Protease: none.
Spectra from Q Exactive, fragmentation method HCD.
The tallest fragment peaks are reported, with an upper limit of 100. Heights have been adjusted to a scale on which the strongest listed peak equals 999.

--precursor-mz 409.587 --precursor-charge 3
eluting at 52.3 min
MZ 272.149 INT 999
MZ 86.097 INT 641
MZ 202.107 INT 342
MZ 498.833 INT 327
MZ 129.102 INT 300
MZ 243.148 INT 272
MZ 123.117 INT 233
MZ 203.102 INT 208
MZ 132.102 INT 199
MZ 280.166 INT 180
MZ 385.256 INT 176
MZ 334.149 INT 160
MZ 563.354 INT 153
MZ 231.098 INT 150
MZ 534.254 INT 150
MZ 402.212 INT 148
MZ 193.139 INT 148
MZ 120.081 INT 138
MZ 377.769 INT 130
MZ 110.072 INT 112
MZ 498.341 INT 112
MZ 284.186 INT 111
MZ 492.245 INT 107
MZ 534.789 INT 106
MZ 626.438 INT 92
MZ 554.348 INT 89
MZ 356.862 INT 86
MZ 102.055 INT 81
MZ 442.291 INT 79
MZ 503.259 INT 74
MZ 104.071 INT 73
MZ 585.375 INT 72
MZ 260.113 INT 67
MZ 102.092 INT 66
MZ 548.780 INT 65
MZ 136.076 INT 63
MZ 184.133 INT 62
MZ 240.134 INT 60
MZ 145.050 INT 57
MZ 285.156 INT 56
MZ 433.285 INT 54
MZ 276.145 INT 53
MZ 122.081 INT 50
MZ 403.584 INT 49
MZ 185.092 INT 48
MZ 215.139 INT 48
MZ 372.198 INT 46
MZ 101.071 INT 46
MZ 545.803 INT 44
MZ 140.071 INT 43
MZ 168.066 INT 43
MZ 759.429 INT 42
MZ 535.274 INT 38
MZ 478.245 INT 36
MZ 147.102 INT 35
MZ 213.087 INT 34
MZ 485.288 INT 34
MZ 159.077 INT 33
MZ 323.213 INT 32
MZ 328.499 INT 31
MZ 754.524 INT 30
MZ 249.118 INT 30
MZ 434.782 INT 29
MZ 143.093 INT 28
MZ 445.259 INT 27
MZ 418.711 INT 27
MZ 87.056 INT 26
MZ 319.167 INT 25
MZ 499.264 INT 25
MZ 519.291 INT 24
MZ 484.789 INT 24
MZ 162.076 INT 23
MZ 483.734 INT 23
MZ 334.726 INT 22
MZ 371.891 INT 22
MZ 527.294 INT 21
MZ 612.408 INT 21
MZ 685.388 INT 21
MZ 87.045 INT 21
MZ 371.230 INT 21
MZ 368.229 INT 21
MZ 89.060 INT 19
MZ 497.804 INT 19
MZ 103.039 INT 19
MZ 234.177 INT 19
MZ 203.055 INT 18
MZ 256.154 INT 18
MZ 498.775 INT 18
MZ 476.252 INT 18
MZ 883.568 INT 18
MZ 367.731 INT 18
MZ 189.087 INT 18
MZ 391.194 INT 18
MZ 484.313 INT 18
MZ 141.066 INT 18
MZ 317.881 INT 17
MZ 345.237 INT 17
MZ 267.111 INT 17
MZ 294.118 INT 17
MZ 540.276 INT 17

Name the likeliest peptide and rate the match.
TEIEKKLPRL (confidence 0.99)

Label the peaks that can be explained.
86.097: immonium L/I, 102.055: immonium E, 132.102: y1+, 203.102: a2+, 213.087: b2-H2O+, 231.098: b2+, 368.229: y3-NH3+, 371.230: internal IEK, 377.769: y6++, 385.256: y3+, 403.584: p-H2O+++, 433.285: y7-H2O++, 442.291: y7++, 498.341: y4+, 498.833: y8++, 554.348: y9-H2O++, 563.354: y9++, 626.438: y5+, 754.524: y6+, 883.568: y7+

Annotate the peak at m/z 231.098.
m/z: 231.098 | Ion: b2+ | Description: the first 2 residues (TE), charge 1+

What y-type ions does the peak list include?
y1, y3, y4, y5, y6, y7, y8 and y9.

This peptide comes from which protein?
Telomere-associated protein RIF1 (RIF1, Q5UIP0), residues 47 to 56.